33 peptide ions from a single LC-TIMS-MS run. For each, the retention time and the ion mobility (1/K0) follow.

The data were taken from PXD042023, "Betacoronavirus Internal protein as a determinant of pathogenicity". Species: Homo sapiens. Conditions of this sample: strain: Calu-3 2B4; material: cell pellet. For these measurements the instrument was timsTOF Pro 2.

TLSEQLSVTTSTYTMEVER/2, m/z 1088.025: 41.5 min, 1/K0 1.215
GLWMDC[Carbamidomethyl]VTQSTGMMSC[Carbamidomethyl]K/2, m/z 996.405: 42.9 min, 1/K0 1.159
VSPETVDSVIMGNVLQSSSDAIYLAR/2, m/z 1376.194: 54.1 min, 1/K0 1.403
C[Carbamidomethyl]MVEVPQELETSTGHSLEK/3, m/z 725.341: 36.2 min, 1/K0 0.965
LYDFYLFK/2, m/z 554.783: 46.6 min, 1/K0 0.861
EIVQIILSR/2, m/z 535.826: 40.8 min, 1/K0 0.869
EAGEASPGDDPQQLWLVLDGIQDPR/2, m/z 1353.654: 52.6 min, 1/K0 1.330
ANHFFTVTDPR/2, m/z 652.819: 26.7 min, 1/K0 0.954
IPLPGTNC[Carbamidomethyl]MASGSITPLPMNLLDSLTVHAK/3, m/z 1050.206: 54.3 min, 1/K0 1.073
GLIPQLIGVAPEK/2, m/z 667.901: 45.3 min, 1/K0 0.955
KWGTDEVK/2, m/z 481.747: 12.6 min, 1/K0 0.809
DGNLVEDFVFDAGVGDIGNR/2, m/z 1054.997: 54.1 min, 1/K0 1.193
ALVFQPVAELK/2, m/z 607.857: 41.8 min, 1/K0 0.961
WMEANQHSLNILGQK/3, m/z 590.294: 35.6 min, 1/K0 0.786
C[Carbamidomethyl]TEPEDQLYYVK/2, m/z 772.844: 30.9 min, 1/K0 1.038
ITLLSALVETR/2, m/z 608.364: 46.9 min, 1/K0 0.931
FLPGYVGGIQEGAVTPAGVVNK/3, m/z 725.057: 43.1 min, 1/K0 1.007
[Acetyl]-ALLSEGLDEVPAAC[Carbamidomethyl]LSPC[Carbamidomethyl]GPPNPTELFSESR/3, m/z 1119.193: 57.3 min, 1/K0 1.095
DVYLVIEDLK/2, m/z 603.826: 47.6 min, 1/K0 0.937
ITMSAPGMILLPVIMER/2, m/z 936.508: 55.0 min, 1/K0 1.147
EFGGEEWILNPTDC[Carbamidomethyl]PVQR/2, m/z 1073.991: 45.5 min, 1/K0 1.201
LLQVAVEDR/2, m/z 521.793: 31.3 min, 1/K0 0.870
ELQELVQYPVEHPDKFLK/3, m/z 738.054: 40.4 min, 1/K0 0.994
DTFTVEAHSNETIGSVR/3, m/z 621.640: 29.6 min, 1/K0 0.891
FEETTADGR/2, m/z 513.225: 12.2 min, 1/K0 0.831
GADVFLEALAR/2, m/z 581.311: 45.5 min, 1/K0 0.882
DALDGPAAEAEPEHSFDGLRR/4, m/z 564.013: 32.6 min, 1/K0 0.868
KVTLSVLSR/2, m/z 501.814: 24.2 min, 1/K0 0.846
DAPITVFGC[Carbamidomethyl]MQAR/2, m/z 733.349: 41.3 min, 1/K0 1.001
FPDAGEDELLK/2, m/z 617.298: 36.6 min, 1/K0 0.922
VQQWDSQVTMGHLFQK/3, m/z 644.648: 38.7 min, 1/K0 0.893
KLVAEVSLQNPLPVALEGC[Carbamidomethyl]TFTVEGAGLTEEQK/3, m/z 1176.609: 50.3 min, 1/K0 1.144
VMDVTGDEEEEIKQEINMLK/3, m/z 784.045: 46.3 min, 1/K0 1.026